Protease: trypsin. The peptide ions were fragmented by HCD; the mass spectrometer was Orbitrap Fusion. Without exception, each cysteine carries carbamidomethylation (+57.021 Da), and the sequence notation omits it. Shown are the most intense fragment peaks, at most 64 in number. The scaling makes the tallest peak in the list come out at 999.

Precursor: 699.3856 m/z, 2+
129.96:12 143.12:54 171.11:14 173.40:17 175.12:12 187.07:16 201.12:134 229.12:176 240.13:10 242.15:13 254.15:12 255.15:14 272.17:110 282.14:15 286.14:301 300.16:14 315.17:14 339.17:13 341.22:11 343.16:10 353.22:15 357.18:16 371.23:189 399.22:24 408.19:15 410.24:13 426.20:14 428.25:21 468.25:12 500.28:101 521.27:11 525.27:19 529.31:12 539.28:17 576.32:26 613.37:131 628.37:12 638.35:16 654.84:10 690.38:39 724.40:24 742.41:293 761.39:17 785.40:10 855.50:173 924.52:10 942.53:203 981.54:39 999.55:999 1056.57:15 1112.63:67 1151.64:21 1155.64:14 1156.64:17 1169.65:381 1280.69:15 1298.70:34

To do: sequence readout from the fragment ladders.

The neutral mass is 1396.757 Da for the 2+ precursor at m/z 699.3856.

y series, C-terminal end first, starting from the mass of water plus a proton (19.018):
y1 175.12: +156.10 = R
y2 272.17: +97.05 = P
y4 500.28: +228.11 = a gap that could be D + L/I, or E + V, or M + P
y5 613.37: +113.09 = L/I
y6 742.41: +129.04 = E
y7 855.50: +113.09 = L/I
y8 942.53: +87.03 = S
y9 999.55: +57.02 = G
y10 1112.63: +113.08 = L/I
y11 1169.65: +57.02 = G
y12 1298.70: +129.05 = E
MH+ minus the last y ion: 99.06 = V

Reading the b ions from the N-terminus, with a proton (1.007) as the start:
b2 229.12: +228.11 = a gap that could be D + L/I, or E + V, or M + P
b3 286.14: +57.02 = G
b4 399.22: +113.08 = L/I
b 785.40: +386.18 = a gap (residues unknown)

What the steps support is VEGLGSLEL[228.11 Da]PR; they leave the rest open. L stands for leucine or isoleucine, which have the same mass.

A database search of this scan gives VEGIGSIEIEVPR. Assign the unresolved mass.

228.11 Da is EV, whose residues add up to 228.111.
The whole peptide comes to 1396.756 Da, against 1396.757 measured.

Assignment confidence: 99%
Ions assigned:
ion	m/z
int GI-CO	143.12
int GI	171.11
y1	175.12
int EG	187.07
a2	201.12
b2	229.12
y2-NH3	255.15
y2	272.17
int EGI-H2O	282.14
b3	286.14
int EGI	300.16
int GIGS	315.17
int EGIG	357.18
b4	399.22
y7++	428.25
y4	500.28
b6-H2O	525.27
y11-H2O++	576.32
y5	613.37
b7-H2O	638.35
parent-H2O++	690.38
y6-H2O	724.40
y6	742.41
b8	785.40
y7	855.50
y8-H2O	924.52
y8	942.53
y9-H2O	981.54
y9	999.55
y10	1112.63
y11-H2O	1151.64
y11	1169.65
y12-H2O	1280.69
y12	1298.70
Probably co-isolated: IQVIADEVGPSLR [z=2] - b2 242.15, b3 341.22, y5 529.31, y10 1056.57, y11 1155.64